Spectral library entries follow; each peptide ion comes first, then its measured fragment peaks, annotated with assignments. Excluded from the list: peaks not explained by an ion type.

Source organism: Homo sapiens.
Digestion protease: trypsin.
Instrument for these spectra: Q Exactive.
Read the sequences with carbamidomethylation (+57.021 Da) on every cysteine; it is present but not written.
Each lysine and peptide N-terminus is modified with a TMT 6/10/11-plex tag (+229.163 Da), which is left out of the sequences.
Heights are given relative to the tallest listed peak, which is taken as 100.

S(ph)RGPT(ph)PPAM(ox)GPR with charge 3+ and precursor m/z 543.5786
112.087 <12>(imm(R-NH3))  158.092 <6>(y_1-NH3)  175.119 <18>(y_1)  228.150 <17>(b_2-H3PO4++)  230.170 <24>(cleaved tag)
255.145 <15>(y_2-NH3)  256.661 <10>(b_3-H3PO4++)  272.171 <10>(y_2)  305.187 <18>(b_4-H3PO4++)  305.649 <5>(b_3++)
312.166 <8>(y_3-NH3)  329.193 <11>(y_3)  395.694 <19>(b_5-H3PO4++)  412.231 <8>(y_4-CH4SO)  483.267 <8>(y_5-CH4SO)
580.320 <53>(y_6-CH4SO)  644.319 <11>(y_6)  677.372 <100>(y_7-CH4SO)  741.370 <18>(y_7)
Confidence in the match: 99%

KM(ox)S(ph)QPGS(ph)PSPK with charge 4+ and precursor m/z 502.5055
155.081 <3>(int. PG)  157.097 <9>(int. PS-CO)  167.081 <8>(int. PS-H2O)  185.092 <3>(int. PS)  226.118 <3>(int. QP)
230.170 <32>(cleaved tag)  237.168 <33>(y_2++)  294.217 <7>(b_1++)  367.735 <6>(b_2++)  376.275 <57>(y_1)
402.246 <16>(b_3-H3PO4++)  466.275 <49>(b_4-H3PO4++)  473.328 <100>(y_2)  515.263 <3>(b_4++)  543.314 <4>(b_6-H3PO4++)
560.360 <10>(y_3)  587.428 <3>(b_1)  626.810 <3>(b_7-H3PO4++)
Confidence in the match: 95%